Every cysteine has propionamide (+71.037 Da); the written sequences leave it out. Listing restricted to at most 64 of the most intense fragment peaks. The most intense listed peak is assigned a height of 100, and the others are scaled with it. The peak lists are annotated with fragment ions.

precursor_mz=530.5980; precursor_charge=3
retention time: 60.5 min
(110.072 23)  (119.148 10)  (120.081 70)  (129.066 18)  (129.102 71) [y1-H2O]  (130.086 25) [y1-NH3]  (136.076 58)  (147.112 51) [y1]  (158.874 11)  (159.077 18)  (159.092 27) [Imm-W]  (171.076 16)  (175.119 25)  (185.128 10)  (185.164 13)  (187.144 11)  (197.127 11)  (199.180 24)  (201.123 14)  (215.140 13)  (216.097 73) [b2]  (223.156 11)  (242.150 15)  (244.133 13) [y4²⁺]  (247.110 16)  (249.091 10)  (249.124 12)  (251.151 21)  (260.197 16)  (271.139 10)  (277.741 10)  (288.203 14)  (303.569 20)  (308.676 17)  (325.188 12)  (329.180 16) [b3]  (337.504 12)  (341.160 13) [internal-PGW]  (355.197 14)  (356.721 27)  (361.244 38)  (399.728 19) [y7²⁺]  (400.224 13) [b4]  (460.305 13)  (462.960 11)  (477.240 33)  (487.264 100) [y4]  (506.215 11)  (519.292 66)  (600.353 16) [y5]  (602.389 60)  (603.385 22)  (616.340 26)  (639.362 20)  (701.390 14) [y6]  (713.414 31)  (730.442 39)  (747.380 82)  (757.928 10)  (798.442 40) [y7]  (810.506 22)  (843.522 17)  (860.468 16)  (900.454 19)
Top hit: TNLAMM(ox)NPTLPGWK (55%) / TNLAM(ox)MNPTLPGWK (40%)
Protein match: Phosphoenolpyruvate carboxykinase, cytosolic [GTP] (PCK1, Q8HYZ4); Neutral mass: 1588.772 Da
Probable second peptide in the scan: KINYPMLQAAVTLK [z=3] - 260.197: y2; 361.244: y3; 519.292: b4; 602.389: y6; 616.340: b5; 730.442: y7; 747.380: b6; 843.522: y8; 860.468: b7

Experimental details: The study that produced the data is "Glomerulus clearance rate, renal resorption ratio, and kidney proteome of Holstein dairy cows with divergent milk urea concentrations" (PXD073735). The sample under study is from Bos taurus. Enzyme used for proteolysis: trypsin. Instrument for these spectra: Q Exactive HF.